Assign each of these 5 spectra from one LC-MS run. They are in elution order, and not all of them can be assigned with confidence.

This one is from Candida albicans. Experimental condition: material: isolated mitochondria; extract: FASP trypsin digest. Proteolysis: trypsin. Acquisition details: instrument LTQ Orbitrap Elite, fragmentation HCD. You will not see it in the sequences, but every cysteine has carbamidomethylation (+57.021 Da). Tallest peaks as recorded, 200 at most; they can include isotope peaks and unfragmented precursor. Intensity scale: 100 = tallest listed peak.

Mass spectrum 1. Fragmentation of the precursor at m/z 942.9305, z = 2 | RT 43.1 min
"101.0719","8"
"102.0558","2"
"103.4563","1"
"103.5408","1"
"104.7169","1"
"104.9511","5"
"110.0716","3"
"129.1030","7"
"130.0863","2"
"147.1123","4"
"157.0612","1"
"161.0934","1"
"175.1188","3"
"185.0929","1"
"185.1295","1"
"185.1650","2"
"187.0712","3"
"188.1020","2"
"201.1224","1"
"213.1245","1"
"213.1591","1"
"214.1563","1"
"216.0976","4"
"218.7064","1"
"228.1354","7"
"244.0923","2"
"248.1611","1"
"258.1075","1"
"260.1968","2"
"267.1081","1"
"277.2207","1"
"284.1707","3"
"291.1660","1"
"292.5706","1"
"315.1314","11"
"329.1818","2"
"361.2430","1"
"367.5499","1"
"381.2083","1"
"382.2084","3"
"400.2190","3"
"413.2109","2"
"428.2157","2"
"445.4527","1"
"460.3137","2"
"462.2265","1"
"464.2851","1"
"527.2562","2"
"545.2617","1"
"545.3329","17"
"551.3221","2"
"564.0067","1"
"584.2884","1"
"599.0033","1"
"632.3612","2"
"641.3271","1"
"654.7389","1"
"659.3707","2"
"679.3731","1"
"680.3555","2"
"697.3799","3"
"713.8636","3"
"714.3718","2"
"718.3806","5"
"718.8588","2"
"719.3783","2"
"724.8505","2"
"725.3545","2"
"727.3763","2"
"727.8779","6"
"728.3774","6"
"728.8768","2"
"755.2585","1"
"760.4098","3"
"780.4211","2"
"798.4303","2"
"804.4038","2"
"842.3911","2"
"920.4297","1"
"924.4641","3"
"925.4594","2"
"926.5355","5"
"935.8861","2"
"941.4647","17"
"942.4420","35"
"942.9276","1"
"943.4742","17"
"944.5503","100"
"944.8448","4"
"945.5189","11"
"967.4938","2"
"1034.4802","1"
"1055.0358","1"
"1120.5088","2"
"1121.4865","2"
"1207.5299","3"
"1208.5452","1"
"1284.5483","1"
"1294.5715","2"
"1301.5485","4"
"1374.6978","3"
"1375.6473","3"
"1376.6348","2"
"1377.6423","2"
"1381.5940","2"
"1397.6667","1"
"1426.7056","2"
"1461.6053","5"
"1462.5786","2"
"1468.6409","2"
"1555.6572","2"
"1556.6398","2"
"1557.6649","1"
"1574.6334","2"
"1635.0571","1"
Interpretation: INTSSSSSSNDGDGDSIIK via the M+1 peak
Posterior probability: 0.90
Mods: none; Backbone bonds with an ion: 12 of 18; Protein: NADH dehydrogenase [ubiquinone] 1 alpha subcomplex assembly factor 3 (CAALFM_C206750CA, A0A1D8PHR7); Location: 158-176; Species: Candida albicans
Marked peaks:
| m/z | ion |
|---|---|
| 228.1354 | b2 |
| 129.1030 | y1-H2O |
| 147.1123 | y1 |
| 1207.5299 | y12 |
| 460.3137 | y4 |
| 632.3612 | y6 |
| 260.1968 | y2 |
| 329.1818 | b3 |
| 1381.5940 | y14 |
| 1555.6572 | y16 |
| 130.0863 | y1-NH3 |
| 1120.5088 | y11 |
| 1294.5715 | y13 |
| 1468.6409 | y15 |
| 804.4038 | y8 |

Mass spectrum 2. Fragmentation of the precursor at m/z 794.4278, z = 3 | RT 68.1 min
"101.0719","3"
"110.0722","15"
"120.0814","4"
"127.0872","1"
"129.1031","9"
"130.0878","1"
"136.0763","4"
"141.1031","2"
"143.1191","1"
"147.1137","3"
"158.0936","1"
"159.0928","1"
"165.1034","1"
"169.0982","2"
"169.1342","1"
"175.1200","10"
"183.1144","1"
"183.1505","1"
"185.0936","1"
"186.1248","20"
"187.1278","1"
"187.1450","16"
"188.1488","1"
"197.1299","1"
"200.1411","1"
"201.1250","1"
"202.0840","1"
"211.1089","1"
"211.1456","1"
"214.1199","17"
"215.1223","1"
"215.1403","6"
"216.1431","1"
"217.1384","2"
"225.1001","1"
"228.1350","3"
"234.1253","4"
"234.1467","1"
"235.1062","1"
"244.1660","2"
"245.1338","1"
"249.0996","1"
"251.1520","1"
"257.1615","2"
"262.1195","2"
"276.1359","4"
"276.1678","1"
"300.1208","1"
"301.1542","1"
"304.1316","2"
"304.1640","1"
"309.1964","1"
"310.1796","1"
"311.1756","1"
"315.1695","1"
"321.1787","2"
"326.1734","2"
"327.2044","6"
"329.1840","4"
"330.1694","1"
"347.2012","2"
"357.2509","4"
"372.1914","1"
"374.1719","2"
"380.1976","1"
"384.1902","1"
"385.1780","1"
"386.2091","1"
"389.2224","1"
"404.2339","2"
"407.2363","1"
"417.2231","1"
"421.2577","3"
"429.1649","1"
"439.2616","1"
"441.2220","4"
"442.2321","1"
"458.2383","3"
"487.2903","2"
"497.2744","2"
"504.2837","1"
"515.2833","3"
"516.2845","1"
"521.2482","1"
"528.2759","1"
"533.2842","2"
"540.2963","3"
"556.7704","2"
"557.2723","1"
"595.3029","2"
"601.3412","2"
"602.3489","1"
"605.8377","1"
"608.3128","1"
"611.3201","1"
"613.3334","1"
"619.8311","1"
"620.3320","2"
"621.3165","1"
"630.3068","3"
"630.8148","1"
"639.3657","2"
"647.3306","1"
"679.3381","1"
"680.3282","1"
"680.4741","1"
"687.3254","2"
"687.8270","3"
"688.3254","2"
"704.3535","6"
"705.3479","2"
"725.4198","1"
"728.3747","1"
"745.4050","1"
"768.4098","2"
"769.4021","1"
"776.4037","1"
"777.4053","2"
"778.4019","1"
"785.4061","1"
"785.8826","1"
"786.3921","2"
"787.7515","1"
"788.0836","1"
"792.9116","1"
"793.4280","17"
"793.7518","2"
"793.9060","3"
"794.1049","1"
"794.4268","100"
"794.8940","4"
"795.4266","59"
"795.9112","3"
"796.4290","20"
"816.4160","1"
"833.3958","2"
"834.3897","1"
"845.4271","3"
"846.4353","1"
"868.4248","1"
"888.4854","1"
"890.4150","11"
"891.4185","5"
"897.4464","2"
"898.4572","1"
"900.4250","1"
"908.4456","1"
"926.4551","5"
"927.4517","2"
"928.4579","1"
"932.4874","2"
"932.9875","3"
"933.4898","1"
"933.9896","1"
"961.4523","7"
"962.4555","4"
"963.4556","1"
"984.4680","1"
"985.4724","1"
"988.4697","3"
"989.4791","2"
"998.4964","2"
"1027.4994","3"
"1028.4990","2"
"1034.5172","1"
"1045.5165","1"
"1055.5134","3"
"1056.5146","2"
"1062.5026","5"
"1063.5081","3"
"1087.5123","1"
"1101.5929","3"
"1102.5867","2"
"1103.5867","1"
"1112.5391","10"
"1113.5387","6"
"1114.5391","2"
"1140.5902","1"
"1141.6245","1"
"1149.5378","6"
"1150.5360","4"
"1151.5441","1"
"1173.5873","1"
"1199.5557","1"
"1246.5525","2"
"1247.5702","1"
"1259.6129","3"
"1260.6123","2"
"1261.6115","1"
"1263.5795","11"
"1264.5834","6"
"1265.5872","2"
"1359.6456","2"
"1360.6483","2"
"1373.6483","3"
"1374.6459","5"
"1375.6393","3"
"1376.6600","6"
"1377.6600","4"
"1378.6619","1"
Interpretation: KGDTIPLYVNHLTPSFHHSSK via the M+3 peak
Posterior probability: 0.90
Mods: none; Backbone bonds with an ion: 14 of 20; Protein: Transmembrane 9 superfamily member (EMP70, Q5AF62); Location: 31-51; Species: Candida albicans
Marked peaks:
| m/z | ion |
|---|---|
| 186.1248 | b2 |
| 110.0722 | Imm-H |
| 129.1031 | y1-H2O |
| 926.4551 | y8 |
| 1374.6459 | y12-NH3 |
| 120.0814 | Imm-F |
| 136.0763 | Imm-Y |
| 1027.4994 | y9 |
| 1101.5929 | b10 |
| 147.1137 | y1 |
| 687.8270 | y12-NH3++ |
| 1259.6129 | y11-H2O |
| 1373.6483 | y12-H2O |
| 1375.6393 | y12-NH3 M+1 |
| 630.3068 | y11-H2O++ |
| 932.9875 | y16++ M+1 |
| 458.2383 | y4 |
| 515.2833 | b5 |
| 927.4517 | y8 M+1 |
| 169.0982 | b2-NH3 |
| 1260.6123 | y11-H2O M+1 |
| 1028.4990 | y9 M+1 |
| 497.2744 | b5-H2O |
| 688.3254 | y12-NH3++ M+1 |
| 1102.5867 | b10 M+1 |
| 932.4874 | y16++ |
| 321.1787 | y3 |
| 487.2903 | a5 |
| 620.3320 | b11++ M+1 |
| 595.3029 | y5 |
| 187.1278 | b2 M+1 |
| 130.0878 | y1-NH3 |
| 1140.5902 | y10 |
| 619.8311 | b11++ |
| 933.4898 | y16++ M+2 |
| 888.4854 | b8 |
| 301.1542 | b3 |
| 385.1780 | b4-NH3 |
| 787.7515 | p-NH3+++ |
| 1261.6115 | y11-H2O M+2 |
| 725.4198 | b7 |
| 908.4456 | y8-H2O |
| 330.1694 | internal-DTI |
| 1103.5867 | b10 M+2 |
| 234.1467 | y2 |
| 788.0836 | p-NH3+++ M+1 |
| 928.4579 | y8 M+2 |
| 516.2845 | b5 M+1 |
| 384.1902 | b4-H2O |
| 611.3201 | b11-NH3++ |
| 933.9896 | y16++ M+3 |

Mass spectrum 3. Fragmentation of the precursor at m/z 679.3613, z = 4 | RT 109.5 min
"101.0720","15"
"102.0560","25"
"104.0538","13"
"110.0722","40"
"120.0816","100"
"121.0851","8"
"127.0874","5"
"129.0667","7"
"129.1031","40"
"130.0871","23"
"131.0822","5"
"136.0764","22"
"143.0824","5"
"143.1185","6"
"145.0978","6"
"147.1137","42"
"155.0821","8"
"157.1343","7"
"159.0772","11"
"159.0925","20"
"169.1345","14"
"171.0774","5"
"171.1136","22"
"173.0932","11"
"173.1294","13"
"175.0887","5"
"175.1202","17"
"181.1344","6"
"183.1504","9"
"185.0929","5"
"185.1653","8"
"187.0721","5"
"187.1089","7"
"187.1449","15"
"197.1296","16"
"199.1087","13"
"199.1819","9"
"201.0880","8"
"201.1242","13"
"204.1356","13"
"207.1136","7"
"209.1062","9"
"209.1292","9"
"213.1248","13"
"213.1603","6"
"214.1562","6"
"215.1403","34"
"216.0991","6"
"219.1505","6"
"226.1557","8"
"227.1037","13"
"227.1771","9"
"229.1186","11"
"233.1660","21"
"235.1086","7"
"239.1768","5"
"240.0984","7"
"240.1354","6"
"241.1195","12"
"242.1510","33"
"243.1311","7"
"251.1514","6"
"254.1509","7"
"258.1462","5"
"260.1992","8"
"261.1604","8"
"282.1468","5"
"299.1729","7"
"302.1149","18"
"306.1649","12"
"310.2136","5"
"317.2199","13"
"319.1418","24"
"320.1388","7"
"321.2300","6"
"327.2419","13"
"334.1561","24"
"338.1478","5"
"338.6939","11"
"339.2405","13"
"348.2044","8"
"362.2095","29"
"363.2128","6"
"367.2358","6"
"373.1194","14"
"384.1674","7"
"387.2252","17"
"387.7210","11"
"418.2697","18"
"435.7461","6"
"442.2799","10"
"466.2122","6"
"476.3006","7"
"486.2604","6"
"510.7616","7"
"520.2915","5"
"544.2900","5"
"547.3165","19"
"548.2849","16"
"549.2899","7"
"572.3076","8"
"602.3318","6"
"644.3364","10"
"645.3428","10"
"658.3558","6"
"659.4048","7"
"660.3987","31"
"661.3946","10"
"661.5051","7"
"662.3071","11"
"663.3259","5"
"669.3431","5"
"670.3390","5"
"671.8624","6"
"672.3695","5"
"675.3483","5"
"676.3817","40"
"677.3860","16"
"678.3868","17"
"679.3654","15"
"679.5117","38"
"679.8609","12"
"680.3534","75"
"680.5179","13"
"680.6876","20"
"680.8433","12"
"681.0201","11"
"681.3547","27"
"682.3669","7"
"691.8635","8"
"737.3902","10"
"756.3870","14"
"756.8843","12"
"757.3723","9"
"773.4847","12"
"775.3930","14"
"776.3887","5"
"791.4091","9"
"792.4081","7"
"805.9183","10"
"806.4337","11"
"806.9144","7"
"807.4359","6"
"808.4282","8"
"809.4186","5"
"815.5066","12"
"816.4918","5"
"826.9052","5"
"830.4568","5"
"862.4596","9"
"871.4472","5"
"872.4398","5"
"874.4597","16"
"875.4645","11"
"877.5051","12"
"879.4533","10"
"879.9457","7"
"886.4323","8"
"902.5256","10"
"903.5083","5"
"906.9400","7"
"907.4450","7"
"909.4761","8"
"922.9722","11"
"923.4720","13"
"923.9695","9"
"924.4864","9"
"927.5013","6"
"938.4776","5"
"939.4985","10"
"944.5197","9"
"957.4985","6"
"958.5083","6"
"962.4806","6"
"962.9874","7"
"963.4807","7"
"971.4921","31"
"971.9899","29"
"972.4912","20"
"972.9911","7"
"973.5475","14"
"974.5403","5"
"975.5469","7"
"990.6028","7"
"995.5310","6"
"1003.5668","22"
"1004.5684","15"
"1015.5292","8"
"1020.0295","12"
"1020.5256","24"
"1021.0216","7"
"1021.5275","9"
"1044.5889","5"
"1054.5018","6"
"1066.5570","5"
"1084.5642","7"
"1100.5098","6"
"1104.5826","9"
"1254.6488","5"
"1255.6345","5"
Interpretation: none found

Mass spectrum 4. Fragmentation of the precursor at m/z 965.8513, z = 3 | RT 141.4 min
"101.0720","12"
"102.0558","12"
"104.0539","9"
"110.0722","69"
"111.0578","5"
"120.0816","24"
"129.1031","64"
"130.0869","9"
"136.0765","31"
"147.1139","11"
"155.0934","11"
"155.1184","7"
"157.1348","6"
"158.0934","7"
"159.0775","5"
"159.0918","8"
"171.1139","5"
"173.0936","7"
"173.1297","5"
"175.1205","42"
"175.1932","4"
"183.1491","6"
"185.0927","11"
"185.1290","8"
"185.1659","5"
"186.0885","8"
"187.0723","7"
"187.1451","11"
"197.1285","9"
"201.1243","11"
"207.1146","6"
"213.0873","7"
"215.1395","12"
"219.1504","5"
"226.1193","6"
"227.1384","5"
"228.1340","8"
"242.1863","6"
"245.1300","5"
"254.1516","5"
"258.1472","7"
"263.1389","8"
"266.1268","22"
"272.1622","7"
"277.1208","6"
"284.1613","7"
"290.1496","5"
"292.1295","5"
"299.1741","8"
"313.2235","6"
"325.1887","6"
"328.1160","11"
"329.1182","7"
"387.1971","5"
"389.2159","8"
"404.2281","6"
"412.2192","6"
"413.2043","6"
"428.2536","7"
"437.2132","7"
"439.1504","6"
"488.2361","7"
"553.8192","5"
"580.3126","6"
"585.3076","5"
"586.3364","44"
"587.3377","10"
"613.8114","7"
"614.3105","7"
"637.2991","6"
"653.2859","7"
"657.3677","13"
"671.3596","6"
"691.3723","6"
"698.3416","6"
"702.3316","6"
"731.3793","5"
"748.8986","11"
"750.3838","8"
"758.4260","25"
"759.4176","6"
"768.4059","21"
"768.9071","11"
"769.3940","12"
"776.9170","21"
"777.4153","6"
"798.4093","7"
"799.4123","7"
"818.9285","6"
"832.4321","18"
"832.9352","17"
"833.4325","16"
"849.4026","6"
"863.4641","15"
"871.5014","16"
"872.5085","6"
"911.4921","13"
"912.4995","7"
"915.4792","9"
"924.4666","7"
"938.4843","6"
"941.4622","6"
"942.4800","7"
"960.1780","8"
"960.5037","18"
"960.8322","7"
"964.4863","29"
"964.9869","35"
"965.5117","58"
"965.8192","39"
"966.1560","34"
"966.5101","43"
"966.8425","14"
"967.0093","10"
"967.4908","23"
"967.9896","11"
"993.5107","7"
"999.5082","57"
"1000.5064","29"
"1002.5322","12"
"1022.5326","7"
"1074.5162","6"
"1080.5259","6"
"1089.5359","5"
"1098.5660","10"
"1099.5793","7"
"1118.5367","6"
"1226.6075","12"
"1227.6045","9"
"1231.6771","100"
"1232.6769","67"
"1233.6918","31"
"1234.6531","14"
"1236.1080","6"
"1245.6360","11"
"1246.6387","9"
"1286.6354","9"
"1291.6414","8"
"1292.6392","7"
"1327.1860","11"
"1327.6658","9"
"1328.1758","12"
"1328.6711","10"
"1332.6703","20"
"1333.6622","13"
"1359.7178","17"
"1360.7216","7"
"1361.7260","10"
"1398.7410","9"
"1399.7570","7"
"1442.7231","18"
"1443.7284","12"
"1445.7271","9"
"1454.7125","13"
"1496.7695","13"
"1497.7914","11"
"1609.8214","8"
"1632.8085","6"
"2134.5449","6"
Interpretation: KLADNGQAILCTIHQPSAILLAEFDR via the M+1 peak
Posterior probability: 0.99
Mods: only the fixed ones; Backbone bonds with an ion: 15 of 25; Protein: ABC transporter CDR4 (CDR4, O74676); Location: 1033-1058; Species: Candida albicans
Marked peaks:
| m/z | ion |
|---|---|
| 1231.6771 | y11 |
| 110.0722 | Imm-H |
| 1232.6769 | y11 M+1 |
| 965.5117 | p+++ |
| 175.1205 | y1 |
| 120.0816 | Imm-F |
| 768.4059 | b14++ |
| 832.4321 | b15++ |
| 1359.7178 | y12 |
| 832.9352 | b15++ M+1 |
| 833.4325 | b15++ M+2 |
| 863.4641 | y7 |
| 1496.7695 | y13 |
| 911.4921 | b9 |
| 102.0558 | Imm-E |
| 101.0720 | Imm-Q |
| 748.8986 | y13++ |
| 768.9071 | b14++ M+1 |
| 1327.1860 | y24++ |
| 1361.7260 | y12 M+2 |
| 915.4792 | b17-H2O++ |
| 1398.7410 | b13 |
| 750.3838 | y6 |
| 263.1389 | b5-NH3++ |
| 1291.6414 | y23++ |
| 799.4123 | b8 M+1 |
| 798.4093 | b8 |
| 158.0934 | y1-NH3 |
| 924.4666 | b17++ |
| 1360.7216 | y12 M+1 |
| 428.2536 | b4 |
| 912.4995 | b9 M+1 |
| 437.2132 | y3 |
| 272.1622 | internal-SAI |
| 671.3596 | y12-H2O++ |
| 313.2235 | b3 |
| 637.2991 | y5 |
| 242.1863 | b2 |
| 691.3723 | b13-NH3++ |
| 254.1516 | internal-SAI-H2O |
| 290.1496 | y2 |

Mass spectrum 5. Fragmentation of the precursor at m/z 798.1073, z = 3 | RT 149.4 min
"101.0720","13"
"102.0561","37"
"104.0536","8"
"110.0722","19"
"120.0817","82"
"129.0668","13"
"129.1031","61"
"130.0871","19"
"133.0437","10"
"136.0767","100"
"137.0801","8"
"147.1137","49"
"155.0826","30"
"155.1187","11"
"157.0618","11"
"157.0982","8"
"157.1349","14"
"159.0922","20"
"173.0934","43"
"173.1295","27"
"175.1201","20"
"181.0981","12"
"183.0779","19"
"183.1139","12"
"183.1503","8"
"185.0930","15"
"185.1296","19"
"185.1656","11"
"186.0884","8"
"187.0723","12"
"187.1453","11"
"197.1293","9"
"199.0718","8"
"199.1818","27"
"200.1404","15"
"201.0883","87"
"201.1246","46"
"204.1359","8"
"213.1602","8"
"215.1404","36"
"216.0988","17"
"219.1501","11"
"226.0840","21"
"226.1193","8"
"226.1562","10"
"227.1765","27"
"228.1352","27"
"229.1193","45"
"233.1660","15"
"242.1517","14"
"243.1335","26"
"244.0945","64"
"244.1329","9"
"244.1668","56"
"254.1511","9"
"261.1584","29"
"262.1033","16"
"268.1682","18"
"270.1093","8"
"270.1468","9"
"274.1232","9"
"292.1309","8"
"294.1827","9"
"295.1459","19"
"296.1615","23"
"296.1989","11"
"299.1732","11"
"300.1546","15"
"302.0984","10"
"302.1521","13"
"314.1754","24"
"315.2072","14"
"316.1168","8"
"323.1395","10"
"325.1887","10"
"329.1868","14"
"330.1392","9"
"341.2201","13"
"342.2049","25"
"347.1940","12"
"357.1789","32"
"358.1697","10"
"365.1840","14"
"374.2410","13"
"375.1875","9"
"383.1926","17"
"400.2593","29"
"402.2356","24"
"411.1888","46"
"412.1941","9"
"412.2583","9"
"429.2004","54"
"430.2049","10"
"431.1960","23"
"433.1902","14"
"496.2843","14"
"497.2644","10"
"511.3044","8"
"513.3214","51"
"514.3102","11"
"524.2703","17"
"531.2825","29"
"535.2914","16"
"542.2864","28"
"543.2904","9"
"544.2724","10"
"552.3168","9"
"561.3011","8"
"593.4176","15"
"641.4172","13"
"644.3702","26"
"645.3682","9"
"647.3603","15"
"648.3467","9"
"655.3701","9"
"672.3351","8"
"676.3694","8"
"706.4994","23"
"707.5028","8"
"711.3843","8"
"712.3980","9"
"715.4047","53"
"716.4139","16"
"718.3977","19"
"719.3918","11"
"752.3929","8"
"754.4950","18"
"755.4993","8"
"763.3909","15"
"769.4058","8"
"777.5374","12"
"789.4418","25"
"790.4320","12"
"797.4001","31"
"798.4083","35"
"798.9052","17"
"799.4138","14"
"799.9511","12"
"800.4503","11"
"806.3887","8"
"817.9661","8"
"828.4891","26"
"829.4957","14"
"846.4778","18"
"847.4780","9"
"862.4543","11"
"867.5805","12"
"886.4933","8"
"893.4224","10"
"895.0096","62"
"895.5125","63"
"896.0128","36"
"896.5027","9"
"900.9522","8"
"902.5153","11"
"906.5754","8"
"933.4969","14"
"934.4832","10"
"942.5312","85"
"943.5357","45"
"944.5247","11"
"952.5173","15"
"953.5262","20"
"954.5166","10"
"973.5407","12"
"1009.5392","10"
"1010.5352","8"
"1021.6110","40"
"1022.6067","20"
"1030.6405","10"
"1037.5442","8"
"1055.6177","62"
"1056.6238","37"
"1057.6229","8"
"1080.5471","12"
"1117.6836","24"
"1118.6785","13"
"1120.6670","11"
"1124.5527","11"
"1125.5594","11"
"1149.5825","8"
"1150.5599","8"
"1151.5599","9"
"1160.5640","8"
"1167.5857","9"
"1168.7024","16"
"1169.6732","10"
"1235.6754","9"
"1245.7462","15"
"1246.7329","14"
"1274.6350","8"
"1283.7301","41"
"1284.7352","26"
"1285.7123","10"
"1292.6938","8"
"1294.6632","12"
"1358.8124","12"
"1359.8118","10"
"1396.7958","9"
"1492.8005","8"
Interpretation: SSSLLDPGFELQSYILKPIQR via the M+1 peak
Posterior probability: 0.99
Mods: none; Backbone bonds with an ion: 15 of 20; Protein: Rho family guanine nucleotide exchange factor (CDC24, A0A1D8PNB5); Location: 390-410; Species: Candida albicans
Marked peaks:
| m/z | ion |
|---|---|
| 136.0767 | Imm-Y |
| 120.0817 | Imm-F |
| 244.0945 | b3-H2O |
| 895.5125 | y15++ M+1 |
| 895.0096 | y15++ |
| 513.3214 | y4 |
| 102.0561 | Imm-E |
| 896.0128 | y15++ M+2 |
| 357.1789 | b4-H2O |
| 342.2049 | internal-LLD |
| 1117.6836 | y9 |
| 431.1960 | internal-PGFE |
| 175.1201 | y1 |
| 754.4950 | y6 |
| 846.4778 | y14++ |
| 383.1926 | internal-LDPG |
| 262.1033 | b3 |
| 952.5173 | y16++ |
| 1245.7462 | y10 |
| 496.2843 | y4-NH3 |
| 101.0720 | Imm-Q |
| 641.4172 | y5 |
| 1118.6785 | y9 M+1 |
| 302.1521 | internal-PGF |
| 867.5805 | y7 |
| 1358.8124 | y11 |
| 347.1940 | a4 |
| 157.0618 | b2-H2O |
| 1030.6405 | y8 |
| 1359.8118 | y11 M+1 |
| 375.1875 | b4 |
| 270.1093 | internal-DPG |
| 886.4933 | y15-NH3++ |
| 1274.6350 | b12 |
| 672.3351 | internal-PGFELQ |
| 817.9661 | y13++ |
| 137.0801 | Imm-Y M+1 |
| 755.4993 | y6 M+1 |